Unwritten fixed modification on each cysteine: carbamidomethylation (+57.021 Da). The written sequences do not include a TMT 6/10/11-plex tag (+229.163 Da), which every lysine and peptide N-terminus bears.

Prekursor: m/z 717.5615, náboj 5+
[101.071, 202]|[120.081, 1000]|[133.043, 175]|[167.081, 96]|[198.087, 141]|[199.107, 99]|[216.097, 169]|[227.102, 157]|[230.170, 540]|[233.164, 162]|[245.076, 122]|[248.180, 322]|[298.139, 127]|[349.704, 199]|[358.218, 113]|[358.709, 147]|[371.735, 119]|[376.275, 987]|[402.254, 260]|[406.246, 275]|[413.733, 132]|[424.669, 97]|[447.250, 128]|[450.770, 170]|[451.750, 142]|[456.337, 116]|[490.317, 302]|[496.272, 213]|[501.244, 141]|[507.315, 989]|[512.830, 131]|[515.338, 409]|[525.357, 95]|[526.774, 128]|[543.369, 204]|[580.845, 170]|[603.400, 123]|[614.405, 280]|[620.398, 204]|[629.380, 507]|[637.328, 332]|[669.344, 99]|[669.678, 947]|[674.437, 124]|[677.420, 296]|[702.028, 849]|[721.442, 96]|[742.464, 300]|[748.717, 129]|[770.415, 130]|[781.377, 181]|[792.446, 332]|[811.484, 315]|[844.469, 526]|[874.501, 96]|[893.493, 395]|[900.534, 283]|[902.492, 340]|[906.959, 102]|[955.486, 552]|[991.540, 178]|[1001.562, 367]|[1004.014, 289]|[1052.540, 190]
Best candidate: ATINSQFLDEDDAES(ph)QKFLTN(deam)GLMK
Match confidence: probable
Other possibilities: n/a
Molecular formula: C145[13C]12H251N33[15N]3O54PS | Calculated monoisotopic mass: 3582.7773 Da | Mass error: -1.7 ppm | Cleavages seen: 12 of 24 | From protein: Sodium-coupled neutral amino acid transporter 4 isoform X1 (slc38a4, A0AC58J6E0) | Residues: 32-56 | Neutral mass: 3582.771 Da
Marked peaks: imm Q at 101.071 | imm F at 120.081 | tag ion at 230.170 | y(1) at 376.275 | b(2) at 402.254 | y(6)^2+ at 447.250 | y(2) at 507.315 | b(3) at 515.338 | y(3) at 620.398 | b(4) at 629.380 | y(13)^3+ at 669.344 | y(4) at 677.420 | y(5) at 792.446 | b(6) at 844.469 | y(6) at 893.493 | b(7) at 991.540

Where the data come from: Sampled organism(s): Danio rerio. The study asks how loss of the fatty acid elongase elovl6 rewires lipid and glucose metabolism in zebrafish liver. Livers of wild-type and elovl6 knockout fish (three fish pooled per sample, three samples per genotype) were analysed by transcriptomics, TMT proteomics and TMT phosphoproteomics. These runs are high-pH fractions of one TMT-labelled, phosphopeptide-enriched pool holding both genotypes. Recorded for this sample: material: liver; extract: IMAC phosphopeptide enrichment; tmt mix: wild type and elovl6 knockout livers. Protein cleavage by trypsin. Fragmentation was carried out by HCD, with Q Exactive Plus as the instrument.